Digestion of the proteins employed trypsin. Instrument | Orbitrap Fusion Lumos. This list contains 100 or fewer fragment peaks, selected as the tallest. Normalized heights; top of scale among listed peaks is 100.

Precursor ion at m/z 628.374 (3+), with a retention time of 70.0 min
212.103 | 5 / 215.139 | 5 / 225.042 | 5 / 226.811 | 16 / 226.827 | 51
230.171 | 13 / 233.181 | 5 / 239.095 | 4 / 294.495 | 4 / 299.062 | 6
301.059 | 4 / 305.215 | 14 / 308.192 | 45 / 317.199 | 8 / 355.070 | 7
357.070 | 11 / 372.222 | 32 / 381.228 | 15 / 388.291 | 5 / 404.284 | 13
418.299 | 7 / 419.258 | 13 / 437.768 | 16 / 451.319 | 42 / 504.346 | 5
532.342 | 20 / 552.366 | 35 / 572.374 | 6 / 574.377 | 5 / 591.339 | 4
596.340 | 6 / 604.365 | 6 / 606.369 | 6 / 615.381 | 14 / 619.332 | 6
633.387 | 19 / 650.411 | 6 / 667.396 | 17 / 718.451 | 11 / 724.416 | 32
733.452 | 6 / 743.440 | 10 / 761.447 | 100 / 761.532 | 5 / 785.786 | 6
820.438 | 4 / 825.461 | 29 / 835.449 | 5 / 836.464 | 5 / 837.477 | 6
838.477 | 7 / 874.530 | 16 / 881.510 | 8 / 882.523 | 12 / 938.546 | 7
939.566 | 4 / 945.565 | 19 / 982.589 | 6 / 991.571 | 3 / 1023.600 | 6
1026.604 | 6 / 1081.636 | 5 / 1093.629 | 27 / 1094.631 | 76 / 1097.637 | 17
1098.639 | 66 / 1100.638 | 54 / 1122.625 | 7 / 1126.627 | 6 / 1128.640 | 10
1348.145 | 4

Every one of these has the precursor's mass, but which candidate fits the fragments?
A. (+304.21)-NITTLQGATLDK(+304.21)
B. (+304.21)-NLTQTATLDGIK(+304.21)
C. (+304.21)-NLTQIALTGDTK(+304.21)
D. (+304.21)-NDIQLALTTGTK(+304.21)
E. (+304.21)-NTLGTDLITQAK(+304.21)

Candidate C. Number of matched b and y ions: 4 for A, 5 for B, 12 for C, 3 for D and 4 for E.

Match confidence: very high
Labelled peaks: 305.215 [cleaved tag]; 419.258 [b1]; 451.319 [y1]; 504.346 [a2]; 532.342 [b2]; 552.366 [y2]; 615.381 [b3-H2O]; 633.387 [b3]; 667.396 [y3]; 724.416 [y4]; 733.452 [a4]; 743.440 [b4-H2O]; 761.447 [b4]; 825.461 [y5]; 874.530 [b5]; 938.546 [y6]; 945.565 [b6]; 991.571 [y7-H2O]